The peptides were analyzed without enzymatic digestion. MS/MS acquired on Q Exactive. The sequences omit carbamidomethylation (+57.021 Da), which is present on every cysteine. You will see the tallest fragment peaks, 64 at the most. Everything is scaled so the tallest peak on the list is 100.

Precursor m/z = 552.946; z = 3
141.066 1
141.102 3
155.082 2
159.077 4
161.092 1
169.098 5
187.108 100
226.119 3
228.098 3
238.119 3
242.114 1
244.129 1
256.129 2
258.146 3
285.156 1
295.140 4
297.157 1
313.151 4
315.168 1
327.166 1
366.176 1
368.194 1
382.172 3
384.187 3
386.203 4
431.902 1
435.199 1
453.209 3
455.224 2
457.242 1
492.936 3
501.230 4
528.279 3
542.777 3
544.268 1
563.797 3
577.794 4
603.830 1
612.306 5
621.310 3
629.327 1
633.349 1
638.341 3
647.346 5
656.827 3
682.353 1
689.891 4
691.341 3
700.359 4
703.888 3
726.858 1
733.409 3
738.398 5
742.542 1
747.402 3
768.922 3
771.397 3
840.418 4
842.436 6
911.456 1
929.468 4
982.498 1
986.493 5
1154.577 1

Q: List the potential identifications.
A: ADKADKAAASGPASASAPA 99%

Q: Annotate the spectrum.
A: 187.108 [y2], 842.436 [b9], 986.493 [b11], 169.098 [y2-H2O], 159.077 [a2], 313.151 [internal ASGP], 577.794 [b13++], 700.359 [b7], 929.468 [b10], 386.203 [b4], 501.230 [b5], 621.310 [b14++], 771.397 [b8], 691.341 [b16-H2O++], 656.827 [b15++], 226.119 [internal GPA], 238.119 [internal PAS-H2O], 258.146 [y3], 256.129 [internal PAS], 155.082 [internal GP], 242.114 [b5-H2O++], 297.157 [b3-H2O], 682.353 [b7-H2O], 1154.577 [b13], 368.194 [b4-H2O], 244.129 [internal DK], 726.858 [b17-H2O++], 327.166 [y4-H2O], 629.327 [b6], 315.168 [b3], 911.456 [b10-H2O]

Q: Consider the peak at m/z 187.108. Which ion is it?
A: m/z 187.108 corresponds to y2, i.e. the last 2 residues (PA), charge 1+.

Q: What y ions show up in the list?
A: y2 and y3.